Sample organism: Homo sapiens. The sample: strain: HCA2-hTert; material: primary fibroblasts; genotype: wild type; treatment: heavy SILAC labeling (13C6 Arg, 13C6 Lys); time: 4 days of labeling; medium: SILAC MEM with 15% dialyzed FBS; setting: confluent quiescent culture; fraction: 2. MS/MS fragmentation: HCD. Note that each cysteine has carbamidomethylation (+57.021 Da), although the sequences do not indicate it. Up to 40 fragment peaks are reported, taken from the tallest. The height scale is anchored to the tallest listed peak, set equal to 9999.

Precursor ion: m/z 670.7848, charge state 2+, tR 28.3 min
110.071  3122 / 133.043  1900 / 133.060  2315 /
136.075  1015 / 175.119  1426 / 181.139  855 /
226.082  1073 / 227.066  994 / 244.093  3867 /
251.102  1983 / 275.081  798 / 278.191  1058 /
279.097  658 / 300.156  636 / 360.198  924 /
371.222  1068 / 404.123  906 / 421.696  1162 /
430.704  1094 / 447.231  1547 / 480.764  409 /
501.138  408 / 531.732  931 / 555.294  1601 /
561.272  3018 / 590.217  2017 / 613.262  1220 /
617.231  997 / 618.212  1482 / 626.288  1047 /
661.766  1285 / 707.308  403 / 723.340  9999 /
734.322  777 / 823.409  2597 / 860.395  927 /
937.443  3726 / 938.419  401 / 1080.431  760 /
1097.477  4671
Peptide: DQCNVYNSGQR (prob. 0.99)
PTMs: only the fixed ones; Error: -1.8 ppm; Share of listed intensity explained: 45%; Bond coverage: 8 of 10
Assigned peaks: y9 (1097.477), b2 (244.093), y8 (937.443), y5 (561.272), y7 (823.409), C(cam) immonium (133.043), y4 (447.231), y1 (175.119), b2-H2O (226.082), Y immonium (136.075), b5 (617.231), b2-NH3 (227.066), y3 (360.198), b3 (404.123), CN internal (275.081), b4-NH3 (501.138), y6-NH3 (707.308)